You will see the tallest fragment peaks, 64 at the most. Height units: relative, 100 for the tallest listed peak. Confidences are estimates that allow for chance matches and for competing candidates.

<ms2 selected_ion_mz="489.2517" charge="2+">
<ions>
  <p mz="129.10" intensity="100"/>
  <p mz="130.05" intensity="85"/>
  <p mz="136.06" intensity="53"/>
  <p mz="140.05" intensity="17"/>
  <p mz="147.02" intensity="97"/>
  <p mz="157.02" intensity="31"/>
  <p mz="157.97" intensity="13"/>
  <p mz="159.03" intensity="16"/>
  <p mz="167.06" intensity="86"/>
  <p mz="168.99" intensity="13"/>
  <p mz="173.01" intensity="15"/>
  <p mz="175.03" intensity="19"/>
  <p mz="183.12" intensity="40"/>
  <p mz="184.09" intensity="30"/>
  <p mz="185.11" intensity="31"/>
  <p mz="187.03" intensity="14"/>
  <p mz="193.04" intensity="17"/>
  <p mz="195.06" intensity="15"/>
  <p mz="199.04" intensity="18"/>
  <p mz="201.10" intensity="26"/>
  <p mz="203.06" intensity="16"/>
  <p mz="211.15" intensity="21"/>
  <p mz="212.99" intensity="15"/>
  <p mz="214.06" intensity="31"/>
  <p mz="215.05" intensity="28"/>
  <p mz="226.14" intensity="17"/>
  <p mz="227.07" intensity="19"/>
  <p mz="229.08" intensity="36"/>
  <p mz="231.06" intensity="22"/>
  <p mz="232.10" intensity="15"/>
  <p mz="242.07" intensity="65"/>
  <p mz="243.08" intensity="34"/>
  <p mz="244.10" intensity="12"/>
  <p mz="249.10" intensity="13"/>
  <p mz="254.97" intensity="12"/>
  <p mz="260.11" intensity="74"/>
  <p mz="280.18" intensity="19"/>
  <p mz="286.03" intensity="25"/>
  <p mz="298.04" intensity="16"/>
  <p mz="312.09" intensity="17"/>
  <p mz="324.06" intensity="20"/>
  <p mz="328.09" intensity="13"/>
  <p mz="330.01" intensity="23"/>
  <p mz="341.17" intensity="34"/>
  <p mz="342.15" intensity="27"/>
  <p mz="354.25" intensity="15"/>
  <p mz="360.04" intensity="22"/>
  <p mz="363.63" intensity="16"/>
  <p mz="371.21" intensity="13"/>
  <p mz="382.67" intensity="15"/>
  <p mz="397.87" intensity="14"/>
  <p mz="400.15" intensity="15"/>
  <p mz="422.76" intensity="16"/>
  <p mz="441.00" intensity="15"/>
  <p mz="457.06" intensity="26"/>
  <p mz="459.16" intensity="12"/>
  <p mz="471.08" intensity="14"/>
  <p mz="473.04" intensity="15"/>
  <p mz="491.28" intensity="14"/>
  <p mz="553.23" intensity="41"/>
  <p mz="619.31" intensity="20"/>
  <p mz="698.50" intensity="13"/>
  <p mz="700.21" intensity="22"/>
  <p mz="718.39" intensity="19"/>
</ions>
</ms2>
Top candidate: EAEEKMLK
Estimated confidence: 80%
Not ruled out: QMVETELK - 5%
Precursor neutral mass: 976.489 Da
Identified fragments (top candidate): 129.10 y1-H2O; 147.02 y1; 173.01 a2; 183.12 b2-H2O; 201.10 b2; 242.07 y2-H2O; 260.11 y2; 312.09 b3-H2O; 330.01 b3; 441.00 b4-H2O; 459.16 b4; 700.21 b6-H2O

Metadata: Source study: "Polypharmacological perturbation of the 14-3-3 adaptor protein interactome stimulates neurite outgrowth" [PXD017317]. This one is from Rattus norvegicus. Experimental condition: material: cortical neuron lysate; time: 7 days in vitro; extract: GST-14-3-3 epsilon pull-down. The protein sample was treated with trypsin for digestion. The mass spectrometer was Orbitrap Fusion. MS2 resolution: low (0.5 m/z tolerance).